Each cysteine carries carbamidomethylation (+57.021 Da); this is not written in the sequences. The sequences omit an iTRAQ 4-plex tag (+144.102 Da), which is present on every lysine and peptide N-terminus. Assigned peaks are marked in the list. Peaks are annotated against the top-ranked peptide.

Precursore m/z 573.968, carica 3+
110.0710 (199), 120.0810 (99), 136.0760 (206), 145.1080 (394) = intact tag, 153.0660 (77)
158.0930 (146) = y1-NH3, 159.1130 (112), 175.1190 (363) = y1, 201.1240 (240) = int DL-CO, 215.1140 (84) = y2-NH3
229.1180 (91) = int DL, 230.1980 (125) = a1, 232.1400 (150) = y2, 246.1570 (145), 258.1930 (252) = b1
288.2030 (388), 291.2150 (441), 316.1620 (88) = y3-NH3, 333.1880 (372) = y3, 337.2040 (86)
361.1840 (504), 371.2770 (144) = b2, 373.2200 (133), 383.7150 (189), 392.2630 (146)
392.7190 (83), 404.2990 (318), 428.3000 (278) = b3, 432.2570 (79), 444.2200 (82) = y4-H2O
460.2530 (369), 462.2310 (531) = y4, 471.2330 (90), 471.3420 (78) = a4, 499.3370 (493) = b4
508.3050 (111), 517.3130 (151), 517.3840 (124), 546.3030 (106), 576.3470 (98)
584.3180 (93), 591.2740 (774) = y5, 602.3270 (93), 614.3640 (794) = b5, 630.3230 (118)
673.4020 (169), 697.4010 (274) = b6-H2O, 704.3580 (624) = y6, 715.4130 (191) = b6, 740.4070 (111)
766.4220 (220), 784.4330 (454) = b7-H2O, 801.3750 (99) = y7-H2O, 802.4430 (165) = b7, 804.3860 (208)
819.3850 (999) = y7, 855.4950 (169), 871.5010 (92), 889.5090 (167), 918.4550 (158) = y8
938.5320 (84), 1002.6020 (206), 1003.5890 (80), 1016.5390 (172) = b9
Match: ILGADTSVDLEETGR
ID confidence: firm, 99%
Not ruled out: n/a
Chemical formula: C69[13C]3H122N19[15N]O28 | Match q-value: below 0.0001 | Protein match: ATP synthase F(1) complex subunit alpha, mitochondrial (Atp5f1a, Q03265) | Neutral mass: 1718.882 Da | Residues whose order the peaks leave open: none

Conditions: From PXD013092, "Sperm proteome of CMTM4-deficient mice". This one is from Mus musculus. Conditions of this sample: material: sperm; itraq mix: Cmtm4 knockout and wild type. Proteins were cut into peptides with trypsin. Spectra were acquired on Q Exactive.